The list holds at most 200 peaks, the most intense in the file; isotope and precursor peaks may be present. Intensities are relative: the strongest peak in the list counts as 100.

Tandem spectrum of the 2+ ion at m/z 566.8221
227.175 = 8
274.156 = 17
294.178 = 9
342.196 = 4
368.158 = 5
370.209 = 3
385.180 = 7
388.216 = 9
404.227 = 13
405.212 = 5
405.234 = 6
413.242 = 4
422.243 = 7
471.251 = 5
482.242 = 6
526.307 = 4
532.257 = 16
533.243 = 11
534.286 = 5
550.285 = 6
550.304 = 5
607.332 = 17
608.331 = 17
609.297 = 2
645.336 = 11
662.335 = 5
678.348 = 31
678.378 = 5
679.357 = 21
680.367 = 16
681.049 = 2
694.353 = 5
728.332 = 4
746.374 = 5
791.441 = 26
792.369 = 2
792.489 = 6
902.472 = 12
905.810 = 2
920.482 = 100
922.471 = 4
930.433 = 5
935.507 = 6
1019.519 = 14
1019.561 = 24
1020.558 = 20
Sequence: IVEIAGQQFK (confidence 0.99)
Mods: none
Chemical formula: C52H85N13O15
Intensity explained: 60%
Bond coverage: 8 of 9
From protein: Large ribosomal subunit protein bL21 (rplU, A5FJP5)
Organism: Flavobacterium johnsoniae
Precursor neutral mass: 1131.630 Da
Peptide ends: one end was not made by the enzyme
Order not fixed by the main ion series: F9-K10
Fragment assignments: 294.178: y2, 342.196: b3, 370.209: internal IAGQ, 385.180: internal AGQQ, 404.227: y3-H2O, 405.212: y3-NH3, 413.242: internal VEIA, 422.243: y3, 550.304: y4, 607.332: y5, 678.348: y6, 679.357: y6 isotope, 791.441: y7, 902.472: y8-H2O, 920.482: y8, 1019.561: y9, 1020.558: y9 isotope

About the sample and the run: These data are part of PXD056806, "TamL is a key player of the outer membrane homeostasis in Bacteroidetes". The sample originates from Flavobacterium johnsoniae. Conditions of this sample: medium: CYE medium. Proteolysis: trypsin. Instrument = timsTOF Pro.